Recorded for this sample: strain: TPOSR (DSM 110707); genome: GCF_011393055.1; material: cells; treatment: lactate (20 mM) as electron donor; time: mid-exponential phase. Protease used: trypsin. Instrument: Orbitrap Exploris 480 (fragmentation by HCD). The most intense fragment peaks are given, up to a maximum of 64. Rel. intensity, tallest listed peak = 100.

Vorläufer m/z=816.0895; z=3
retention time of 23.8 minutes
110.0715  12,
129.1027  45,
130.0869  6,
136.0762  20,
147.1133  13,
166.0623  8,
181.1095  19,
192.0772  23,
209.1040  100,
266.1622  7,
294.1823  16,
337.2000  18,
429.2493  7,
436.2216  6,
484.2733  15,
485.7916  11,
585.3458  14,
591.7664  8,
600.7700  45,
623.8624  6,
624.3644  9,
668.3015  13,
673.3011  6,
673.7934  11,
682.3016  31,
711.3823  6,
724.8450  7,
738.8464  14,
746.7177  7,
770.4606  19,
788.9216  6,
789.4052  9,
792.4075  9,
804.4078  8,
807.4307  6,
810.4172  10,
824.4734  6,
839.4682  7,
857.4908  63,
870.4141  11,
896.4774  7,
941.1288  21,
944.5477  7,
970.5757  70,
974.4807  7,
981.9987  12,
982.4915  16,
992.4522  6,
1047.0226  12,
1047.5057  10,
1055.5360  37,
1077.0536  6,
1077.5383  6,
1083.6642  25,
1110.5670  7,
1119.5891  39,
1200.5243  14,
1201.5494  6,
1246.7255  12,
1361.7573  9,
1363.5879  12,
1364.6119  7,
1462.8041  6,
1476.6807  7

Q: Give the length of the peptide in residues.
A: 21 amino acid residues.

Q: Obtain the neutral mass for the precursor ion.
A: Subtract 1.00728 from the m/z and multiply the result by 3: 2445.247 Da.

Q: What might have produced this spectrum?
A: AHKFGDDVNTDYIISGKYKFK - firm

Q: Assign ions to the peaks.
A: 110.0715 = immonium H; 129.1027 = y_1-H2O; 130.0869 = y_1-NH3; 136.0762 = immonium Y; 147.1133 = y_1; 181.1095 = a_2; 209.1040 = b_2; 266.1622 = internal HK; 294.1823 = y_2; 337.2000 = b_3; 429.2493 = y_7++; 436.2216 = internal SGKY; 484.2733 = b_4; 485.7916 = y_8++; 585.3458 = y_4; 591.7664 = b_11-H2O++; 600.7700 = b_11++; 623.8624 = y_10++; 624.3644 = y_10++ iso1; 673.3011 = b_12-H2O++; 673.7934 = b_12-NH3++; 682.3016 = b_12++; 738.8464 = b_13++; 746.7177 = y_19+++; 770.4606 = y_6; 788.9216 = y_13++; 792.4075 = y_20+++; 810.4172 = precursor-NH3+++; 857.4908 = y_7; 870.4141 = b_8; 970.5757 = y_8; 981.9987 = y_17++; 1047.0226 = y_18-NH3++; 1055.5360 = y_18++; 1083.6642 = y_9; 1110.5670 = y_19-H2O++; 1119.5891 = y_19++; 1200.5243 = b_11; 1246.7255 = y_10; 1361.7573 = y_11; 1363.5879 = b_12; 1462.8041 = y_12; 1476.6807 = b_13